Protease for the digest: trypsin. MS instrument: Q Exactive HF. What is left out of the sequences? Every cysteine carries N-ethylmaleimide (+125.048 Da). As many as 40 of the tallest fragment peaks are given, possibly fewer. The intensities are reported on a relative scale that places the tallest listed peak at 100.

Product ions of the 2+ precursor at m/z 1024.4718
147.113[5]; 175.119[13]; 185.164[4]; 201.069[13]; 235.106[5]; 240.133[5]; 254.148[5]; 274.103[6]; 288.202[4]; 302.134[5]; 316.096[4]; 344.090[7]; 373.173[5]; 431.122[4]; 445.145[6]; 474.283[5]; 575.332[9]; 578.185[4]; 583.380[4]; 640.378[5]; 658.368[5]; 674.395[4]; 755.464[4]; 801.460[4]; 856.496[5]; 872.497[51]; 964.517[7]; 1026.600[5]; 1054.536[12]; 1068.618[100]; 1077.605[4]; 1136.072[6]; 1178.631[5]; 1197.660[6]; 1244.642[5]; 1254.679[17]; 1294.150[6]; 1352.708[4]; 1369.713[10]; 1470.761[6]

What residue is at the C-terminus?
Arginine [R].

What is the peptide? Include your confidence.
FSCDTDGEPVPTVTWLR (prob. 99%)

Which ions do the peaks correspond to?
y1 (175.119), b2 (235.106), int. TDG (274.103), y2 (288.202), int. SC (316.096), int. CD (344.090), int. SCD (431.122), y3 (474.283), y4 (575.332), b4 (578.185), y5 (674.395), y7 (872.497), y9 (1068.618), y10 (1197.660), y11 (1254.679), y12 (1369.713), y13 (1470.761)

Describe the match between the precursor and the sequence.
The expected m/z is 1024.4751, making the error -3.2 ppm.

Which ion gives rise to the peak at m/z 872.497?
m/z 872.497 is identified as y7, representing the last 7 residues (PTVTWLR), charge 1+.